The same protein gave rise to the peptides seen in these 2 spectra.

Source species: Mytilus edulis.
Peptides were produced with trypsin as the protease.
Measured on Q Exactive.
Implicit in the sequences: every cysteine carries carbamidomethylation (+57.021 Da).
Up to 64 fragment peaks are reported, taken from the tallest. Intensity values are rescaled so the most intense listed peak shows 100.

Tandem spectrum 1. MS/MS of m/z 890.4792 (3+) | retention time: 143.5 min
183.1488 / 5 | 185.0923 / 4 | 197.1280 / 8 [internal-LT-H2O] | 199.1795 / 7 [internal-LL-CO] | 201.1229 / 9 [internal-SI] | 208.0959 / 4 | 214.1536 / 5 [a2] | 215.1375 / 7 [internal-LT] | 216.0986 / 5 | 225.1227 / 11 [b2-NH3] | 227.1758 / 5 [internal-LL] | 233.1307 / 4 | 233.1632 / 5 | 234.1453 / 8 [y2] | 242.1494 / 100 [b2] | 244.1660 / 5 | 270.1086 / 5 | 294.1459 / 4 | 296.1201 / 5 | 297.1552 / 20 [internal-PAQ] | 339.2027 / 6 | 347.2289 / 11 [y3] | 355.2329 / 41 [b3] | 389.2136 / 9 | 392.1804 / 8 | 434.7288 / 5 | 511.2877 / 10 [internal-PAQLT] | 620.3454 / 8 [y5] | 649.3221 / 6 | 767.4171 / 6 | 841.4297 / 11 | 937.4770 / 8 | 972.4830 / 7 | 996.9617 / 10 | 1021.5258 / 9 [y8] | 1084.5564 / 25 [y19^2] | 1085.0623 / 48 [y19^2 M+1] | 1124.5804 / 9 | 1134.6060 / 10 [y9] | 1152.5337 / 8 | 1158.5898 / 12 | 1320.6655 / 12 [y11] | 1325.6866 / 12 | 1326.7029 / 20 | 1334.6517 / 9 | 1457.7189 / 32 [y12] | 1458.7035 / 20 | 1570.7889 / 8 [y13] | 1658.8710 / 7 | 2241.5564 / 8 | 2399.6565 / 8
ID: IQLFPAQLTSIHADLCQLCLLSK (99%)

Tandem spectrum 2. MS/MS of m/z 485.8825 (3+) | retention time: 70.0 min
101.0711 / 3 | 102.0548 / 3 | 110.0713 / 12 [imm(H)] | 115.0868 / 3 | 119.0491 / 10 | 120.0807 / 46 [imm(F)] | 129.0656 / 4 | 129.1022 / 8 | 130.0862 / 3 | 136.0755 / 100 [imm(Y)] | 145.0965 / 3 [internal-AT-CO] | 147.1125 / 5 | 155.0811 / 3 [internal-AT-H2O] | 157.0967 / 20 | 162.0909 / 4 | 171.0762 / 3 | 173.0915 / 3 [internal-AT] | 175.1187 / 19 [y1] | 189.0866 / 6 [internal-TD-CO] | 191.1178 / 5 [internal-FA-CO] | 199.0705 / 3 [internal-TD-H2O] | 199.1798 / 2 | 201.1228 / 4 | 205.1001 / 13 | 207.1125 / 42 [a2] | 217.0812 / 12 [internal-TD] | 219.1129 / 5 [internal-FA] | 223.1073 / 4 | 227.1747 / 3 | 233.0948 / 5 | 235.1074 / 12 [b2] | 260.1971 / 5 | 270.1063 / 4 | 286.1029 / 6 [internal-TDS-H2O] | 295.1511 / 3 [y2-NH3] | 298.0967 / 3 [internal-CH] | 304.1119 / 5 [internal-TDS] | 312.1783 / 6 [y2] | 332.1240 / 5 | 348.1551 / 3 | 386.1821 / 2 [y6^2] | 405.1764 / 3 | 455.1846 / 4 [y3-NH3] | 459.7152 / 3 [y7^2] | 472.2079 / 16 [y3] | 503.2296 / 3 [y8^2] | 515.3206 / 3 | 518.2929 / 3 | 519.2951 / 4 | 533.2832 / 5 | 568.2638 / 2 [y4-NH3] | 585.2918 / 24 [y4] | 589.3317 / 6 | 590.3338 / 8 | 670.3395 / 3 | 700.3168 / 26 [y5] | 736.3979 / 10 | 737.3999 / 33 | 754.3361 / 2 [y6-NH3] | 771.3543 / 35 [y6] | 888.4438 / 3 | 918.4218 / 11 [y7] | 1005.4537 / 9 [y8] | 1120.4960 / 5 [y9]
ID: YATDSFADLCHR (99%)

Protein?
COP9 signalosome complex subunit 3 (MEDL_18929, A0A8S3R702).

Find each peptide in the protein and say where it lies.
YATDSFADLCHR (331-342), IQLFPAQLTSIHADLCQLCLLSK (367-389).

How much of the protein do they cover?
35 of 661 residues covered (5%).